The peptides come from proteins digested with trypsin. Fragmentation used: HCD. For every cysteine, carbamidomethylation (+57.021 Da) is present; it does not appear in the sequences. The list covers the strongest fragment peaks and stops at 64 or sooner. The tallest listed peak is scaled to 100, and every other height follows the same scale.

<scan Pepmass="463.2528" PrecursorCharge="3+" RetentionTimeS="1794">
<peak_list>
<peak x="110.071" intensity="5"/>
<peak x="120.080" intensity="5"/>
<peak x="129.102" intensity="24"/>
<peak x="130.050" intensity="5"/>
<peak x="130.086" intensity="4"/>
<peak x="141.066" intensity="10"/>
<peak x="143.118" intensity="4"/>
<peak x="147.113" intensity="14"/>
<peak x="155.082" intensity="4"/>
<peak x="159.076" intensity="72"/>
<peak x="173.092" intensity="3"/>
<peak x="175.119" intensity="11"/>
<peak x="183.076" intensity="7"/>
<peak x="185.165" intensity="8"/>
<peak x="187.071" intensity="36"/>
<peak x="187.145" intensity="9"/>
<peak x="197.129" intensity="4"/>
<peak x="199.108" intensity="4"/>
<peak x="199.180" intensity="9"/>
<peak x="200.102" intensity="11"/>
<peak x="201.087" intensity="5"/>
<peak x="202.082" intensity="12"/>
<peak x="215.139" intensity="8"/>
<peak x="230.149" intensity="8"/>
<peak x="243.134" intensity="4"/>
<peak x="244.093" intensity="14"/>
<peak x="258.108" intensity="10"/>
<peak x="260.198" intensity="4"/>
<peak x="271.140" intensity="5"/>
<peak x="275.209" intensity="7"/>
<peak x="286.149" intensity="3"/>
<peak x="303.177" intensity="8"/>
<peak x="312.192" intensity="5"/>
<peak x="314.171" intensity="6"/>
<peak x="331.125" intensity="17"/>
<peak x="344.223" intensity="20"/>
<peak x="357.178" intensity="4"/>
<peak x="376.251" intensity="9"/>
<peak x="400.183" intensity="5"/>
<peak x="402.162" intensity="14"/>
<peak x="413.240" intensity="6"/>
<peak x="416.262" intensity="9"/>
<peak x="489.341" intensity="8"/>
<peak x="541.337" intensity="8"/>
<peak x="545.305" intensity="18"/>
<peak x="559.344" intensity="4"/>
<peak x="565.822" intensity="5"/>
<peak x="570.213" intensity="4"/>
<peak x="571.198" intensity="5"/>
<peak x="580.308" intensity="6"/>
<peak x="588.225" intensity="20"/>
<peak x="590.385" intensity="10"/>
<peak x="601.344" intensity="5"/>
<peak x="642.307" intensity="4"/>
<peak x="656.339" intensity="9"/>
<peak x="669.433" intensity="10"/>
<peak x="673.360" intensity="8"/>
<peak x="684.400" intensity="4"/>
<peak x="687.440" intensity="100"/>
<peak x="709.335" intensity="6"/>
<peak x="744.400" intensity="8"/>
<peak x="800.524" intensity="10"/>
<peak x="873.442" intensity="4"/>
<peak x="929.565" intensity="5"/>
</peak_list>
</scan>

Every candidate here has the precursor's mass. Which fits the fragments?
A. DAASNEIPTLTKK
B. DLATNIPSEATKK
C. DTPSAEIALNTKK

Answer A: DAASNEIPTLTKK.

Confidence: 99%
Fragment annotation: y1-H2O (129.102), y1-NH3 (130.086), y1 (147.113), a2 (159.076), b2 (187.071), int TL-CO (187.145), int TL-H2O (197.129), int PT (199.108), int SN (202.082), int TL (215.139), int TK (230.149), int EI (243.134), int NE (244.093), b3 (258.108), y2 (275.209), int IPT (312.192), int SNE (331.125), y6++ (344.223), int NEI (357.178), y3 (376.251), int ASNE (402.162), int PTLT (413.240), y4 (489.341), int PTLTK (541.337), y10++ (565.822), b6-H2O (570.213), b6-NH3 (571.198), b6 (588.225), y5 (590.385), y11++ (601.344), y6-H2O (669.433), y6 (687.440), y7 (800.524), y8 (929.565)